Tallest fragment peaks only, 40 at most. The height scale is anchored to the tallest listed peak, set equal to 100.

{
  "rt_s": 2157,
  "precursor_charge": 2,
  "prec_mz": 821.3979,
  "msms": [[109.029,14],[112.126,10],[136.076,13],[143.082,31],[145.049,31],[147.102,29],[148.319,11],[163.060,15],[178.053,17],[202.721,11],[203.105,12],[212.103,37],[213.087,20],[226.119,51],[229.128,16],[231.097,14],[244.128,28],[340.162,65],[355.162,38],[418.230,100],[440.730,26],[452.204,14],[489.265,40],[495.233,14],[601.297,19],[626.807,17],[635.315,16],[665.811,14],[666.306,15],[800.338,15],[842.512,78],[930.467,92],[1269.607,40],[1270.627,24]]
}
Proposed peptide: AATEPNQPGTWAPSSK (prob. 90%)
PTMs: none
Calculated monoisotopic mass: 1640.7794 Da
Precursor mass error: +1.1 ppm
Matched intensity: 56%
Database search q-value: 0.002
Protein match: Phospholipid scramblase (CHLRE_03g186350v5, A0A2K3DY16)
Organism: Chlamydomonas reinhardtii
Ion assignments: 143.082 is b2 | 212.103 is internal PN | 213.087 is internal TE-18 | 226.119 is b3-18 | 231.097 is internal TE | 244.128 is b3 | 340.162 is internal PNQ | 355.162 is b4-18 | 418.230 is y4 | 489.265 is y5 | 626.807 is y12-17(2+) | 635.315 is y12(2+) | 930.467 is y9

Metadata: Biological source: Chlamydomonas reinhardtii. The protease used was trypsin. Spectra from Q Exactive HF, fragmentation method HCD.